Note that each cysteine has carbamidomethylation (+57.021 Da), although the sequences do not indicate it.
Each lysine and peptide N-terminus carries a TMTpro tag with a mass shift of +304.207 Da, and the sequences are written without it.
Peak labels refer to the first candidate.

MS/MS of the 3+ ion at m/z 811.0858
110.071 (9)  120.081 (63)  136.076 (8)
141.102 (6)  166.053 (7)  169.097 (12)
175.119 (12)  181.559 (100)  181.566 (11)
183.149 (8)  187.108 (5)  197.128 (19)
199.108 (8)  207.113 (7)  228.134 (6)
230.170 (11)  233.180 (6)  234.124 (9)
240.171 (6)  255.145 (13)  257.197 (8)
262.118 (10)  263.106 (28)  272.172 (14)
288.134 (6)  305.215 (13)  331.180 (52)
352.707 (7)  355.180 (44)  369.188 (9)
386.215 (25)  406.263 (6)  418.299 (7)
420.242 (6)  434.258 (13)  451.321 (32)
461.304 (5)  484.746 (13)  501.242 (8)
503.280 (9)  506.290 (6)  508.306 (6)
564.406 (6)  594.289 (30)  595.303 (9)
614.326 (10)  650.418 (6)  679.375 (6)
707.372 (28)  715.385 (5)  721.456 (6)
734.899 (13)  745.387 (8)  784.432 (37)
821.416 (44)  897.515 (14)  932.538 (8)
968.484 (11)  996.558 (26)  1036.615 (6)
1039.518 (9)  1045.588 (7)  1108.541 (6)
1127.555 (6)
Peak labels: {"y1 +R": 175.12, "y2 +P": 272.17, "y3 +N": 386.22, "y4 +D": 501.24, "y5 +L": 614.33, "y7 +GL": 784.43, "y8 +L": 897.52, "b1 +E": 434.26, "b2 +C": 594.29, "b3 +I": 707.37, "b4 +N": 821.42, "b5 +F": 968.48, "b6 +A": 1039.52, "y2-NH3": 255.15, "y3-NH3": 369.19, "b7-H2O": 1108.54, "a1": 406.26, "a3": 679.38, "immonium F": 120.08, "intact tag": 305.22}
Best match: ECINFASFNFLGLLDNPR, 0.99
Calculated mass: 2430.2327 Da
Precursor mass error: +1.2 ppm
Share of listed intensity explained: 39%
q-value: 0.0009
From protein: Serine palmitoyltransferase 1 (SPTLC1, O15269)
Organism: Homo sapiens
Observed mass: 2430.236 Da

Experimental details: The material is from Homo sapiens. Sample details: strain: HEK293T; material: cell lysate; extract: DBIA-labelled cysteine peptides, streptavidin enrichment. Enzymatic digestion was performed using trypsin. These are HCD spectra acquired on Orbitrap Eclipse.